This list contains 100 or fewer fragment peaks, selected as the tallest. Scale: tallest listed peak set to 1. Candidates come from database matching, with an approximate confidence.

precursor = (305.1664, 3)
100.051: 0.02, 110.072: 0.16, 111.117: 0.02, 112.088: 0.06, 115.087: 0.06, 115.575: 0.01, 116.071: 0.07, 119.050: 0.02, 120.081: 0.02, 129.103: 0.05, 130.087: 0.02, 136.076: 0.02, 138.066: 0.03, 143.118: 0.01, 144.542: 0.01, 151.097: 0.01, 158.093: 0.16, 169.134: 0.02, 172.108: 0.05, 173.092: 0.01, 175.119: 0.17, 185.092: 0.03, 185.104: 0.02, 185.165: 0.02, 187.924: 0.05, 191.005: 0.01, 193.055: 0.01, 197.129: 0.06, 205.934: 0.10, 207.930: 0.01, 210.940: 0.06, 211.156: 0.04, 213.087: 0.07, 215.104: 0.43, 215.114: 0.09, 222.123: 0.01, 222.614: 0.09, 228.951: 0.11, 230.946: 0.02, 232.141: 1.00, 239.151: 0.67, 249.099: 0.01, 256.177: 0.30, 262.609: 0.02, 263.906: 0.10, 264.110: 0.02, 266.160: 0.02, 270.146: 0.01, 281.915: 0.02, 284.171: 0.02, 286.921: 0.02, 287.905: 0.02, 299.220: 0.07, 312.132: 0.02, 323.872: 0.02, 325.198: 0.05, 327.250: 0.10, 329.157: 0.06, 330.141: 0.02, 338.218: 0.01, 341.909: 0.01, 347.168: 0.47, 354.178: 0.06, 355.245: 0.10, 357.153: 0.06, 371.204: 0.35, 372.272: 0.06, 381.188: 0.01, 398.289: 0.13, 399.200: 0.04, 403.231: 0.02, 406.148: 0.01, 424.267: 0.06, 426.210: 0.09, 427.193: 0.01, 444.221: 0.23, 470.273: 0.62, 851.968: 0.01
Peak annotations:
y1+: 175.119
y2+: 232.141
y3+: 347.168
y4+: 444.221
y4++: 222.614
b2+: 256.177
b3+: 355.245
b4+: 470.273
y1-NH3+: 158.093
y2-NH3+: 215.114
y3-H2O+: 329.157
y3-NH3+: 330.141
y4-H2O+: 426.210
y4-NH3+: 427.193
y7-NH3++: 399.200
b2-NH3+: 239.151
b3-NH3+: 338.218
a3+: 327.250
int. DP-CO: 185.092
int. DP: 213.087
int. VD: 215.104
int. RVD: 371.204
immonium R-NH3: 112.088
Matches: {"VRVDPDGR": 0.99}
Modifications: none
Formula: C37H64N14O13
Monoisotopic mass: 912.4777 Da
Precursor error: -0.4 ppm
Share of listed intensity explained: 72%
Cleavages seen: 6 of 7
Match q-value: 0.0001
Organism: Homo sapiens
Neutral mass: 912.477 Da
Stretches of unproven order: V1-R2

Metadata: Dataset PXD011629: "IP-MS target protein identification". Recorded for this sample: material: SDS-PAGE gel band of immunoprecipitate; treatment: immunoprecipitation with monoclonal antibody; extract: antibody pull-down, in-gel digest. enzyme=trypsin. Dissociation method: HCD.